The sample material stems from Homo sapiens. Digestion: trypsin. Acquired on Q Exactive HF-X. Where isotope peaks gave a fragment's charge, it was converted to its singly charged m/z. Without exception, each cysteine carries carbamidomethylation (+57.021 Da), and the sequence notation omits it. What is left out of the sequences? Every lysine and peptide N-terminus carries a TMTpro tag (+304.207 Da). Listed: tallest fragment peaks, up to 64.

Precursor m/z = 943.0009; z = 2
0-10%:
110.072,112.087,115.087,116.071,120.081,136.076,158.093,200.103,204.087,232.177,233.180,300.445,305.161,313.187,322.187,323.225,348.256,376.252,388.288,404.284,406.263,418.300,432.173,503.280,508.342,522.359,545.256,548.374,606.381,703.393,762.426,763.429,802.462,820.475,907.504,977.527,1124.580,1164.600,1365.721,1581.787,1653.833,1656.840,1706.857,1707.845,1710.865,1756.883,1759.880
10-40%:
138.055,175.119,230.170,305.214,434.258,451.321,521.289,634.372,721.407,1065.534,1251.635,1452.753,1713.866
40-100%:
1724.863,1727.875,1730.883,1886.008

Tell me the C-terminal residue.
It is arginine (R).

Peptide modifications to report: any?
None.

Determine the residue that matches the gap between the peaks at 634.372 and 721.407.
The difference is 87.035, which corresponds to serine (S), residue mass 87.032.

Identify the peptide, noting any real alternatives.
ESISVSSEQLAQFR
Conf.: secure

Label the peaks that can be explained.
1251.635 -> b9, 175.119 -> y1, 434.258 -> b1, 521.289 -> b2, 1065.534 -> y9, 634.372 -> b3, 305.214 -> whole tag, 721.407 -> b4, 820.475 -> b5, 406.263 -> a1, 158.093 -> y1-NH3, 120.081 -> imm. F, 1164.600 -> y10, 762.426 -> y6, 606.381 -> a3, 322.187 -> y2, 432.173 -> int SSEQ, 305.161 -> y2-NH3, 703.393 -> b4-H2O, 802.462 -> b5-H2O, 907.504 -> b6, 112.087 -> imm. R-NH3, 503.280 -> b2-H2O, 313.187 -> int QLA

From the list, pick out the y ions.
y1, y2, y6, y9 and y10.

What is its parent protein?
Carbonic anhydrase 1 (CA1, P00915), residues 215 to 228.

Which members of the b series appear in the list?
b1, b2, b3, b4, b5, b6 and b9.

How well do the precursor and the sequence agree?
The calculated m/z equals 943.0029; accordingly, the error equals -2.2 ppm.